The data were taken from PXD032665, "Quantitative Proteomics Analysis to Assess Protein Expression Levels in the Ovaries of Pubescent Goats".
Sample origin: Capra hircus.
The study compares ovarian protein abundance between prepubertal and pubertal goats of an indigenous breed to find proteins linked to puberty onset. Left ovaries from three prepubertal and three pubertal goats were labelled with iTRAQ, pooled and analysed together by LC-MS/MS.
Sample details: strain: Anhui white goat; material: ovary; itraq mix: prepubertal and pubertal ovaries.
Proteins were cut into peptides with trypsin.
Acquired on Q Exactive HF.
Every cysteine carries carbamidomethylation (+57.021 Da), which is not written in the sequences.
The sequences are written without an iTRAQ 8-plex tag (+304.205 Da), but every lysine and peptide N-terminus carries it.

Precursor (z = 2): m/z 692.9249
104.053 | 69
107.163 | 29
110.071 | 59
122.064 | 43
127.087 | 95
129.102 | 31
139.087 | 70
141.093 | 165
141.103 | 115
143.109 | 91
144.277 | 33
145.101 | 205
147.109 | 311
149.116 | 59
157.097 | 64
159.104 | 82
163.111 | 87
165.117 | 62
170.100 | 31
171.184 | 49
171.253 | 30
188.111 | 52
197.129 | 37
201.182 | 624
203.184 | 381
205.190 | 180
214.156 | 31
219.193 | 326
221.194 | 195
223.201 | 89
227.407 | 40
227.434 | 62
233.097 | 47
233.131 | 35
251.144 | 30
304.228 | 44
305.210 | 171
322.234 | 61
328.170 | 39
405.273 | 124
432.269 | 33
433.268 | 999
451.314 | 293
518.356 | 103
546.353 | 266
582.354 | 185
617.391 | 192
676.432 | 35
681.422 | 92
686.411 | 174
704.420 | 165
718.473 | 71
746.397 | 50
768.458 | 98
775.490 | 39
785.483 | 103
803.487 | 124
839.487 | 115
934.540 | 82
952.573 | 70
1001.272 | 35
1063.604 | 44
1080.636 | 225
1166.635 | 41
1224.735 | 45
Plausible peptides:
1) QIASVMK (confidence 0.99)
Modifications: only the fixed ones; Formula: C47[13C]14H109N15[15N]2O16S; Theoretical neutral mass: 1383.8369 Da; Error: -1.2 ppm; Intensity explained: 42%; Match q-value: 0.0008; Measured neutral mass: 1383.835 Da; Order not shown by the fragments: none
Matched peaks: 104.053 [M immonium], 305.210 [tag ion], 405.273 [a1], 433.268 [b1], 451.314 [y1], 518.356 [a2], 546.353 [b2], 582.354 [y2], 617.391 [b3], 681.422 [y3], 686.411 [b4-H2O], 704.420 [b4], 768.458 [y4], 775.490 [a5], 785.483 [b5-H2O], 803.487 [b5], 839.487 [y5], 952.573 [y6]